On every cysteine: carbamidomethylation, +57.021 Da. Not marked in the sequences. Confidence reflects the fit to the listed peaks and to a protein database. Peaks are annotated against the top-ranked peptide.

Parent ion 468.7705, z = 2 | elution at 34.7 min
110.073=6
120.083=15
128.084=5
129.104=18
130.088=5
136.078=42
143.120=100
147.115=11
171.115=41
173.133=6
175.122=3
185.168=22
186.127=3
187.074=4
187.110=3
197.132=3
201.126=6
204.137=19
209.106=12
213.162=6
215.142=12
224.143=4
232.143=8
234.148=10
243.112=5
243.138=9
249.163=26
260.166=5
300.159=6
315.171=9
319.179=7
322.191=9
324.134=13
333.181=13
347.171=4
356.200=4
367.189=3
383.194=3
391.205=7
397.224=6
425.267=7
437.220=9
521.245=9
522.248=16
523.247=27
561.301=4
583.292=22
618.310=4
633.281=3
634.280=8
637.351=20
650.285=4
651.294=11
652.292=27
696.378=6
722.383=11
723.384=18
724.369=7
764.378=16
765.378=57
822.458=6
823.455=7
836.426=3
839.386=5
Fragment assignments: immonium H = 110.073, a2 = 173.133, y1 = 175.122, b2 = 201.126, y5^2 = 319.179, y3 = 425.267, y5 = 637.351, y7 = 823.455
ID: ISVPDHIR (confidence 90%)
PTMs: none
Mass error: +8.1 ppm
Matched intensity: 8%
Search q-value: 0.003
Protein match: Redox-sensing transcriptional repressor Rex (rex, A0A2R7ZX30)
Residues: 181-188
Order taken from the database: P4-D5, H6-I7

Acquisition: Sample details: material: bacterial cells; medium: meat simulation medium; time: exponential growth phase. Protein cleavage by trypsin. Instrument used: Q Exactive HF-X. Fragmentation used: HCD.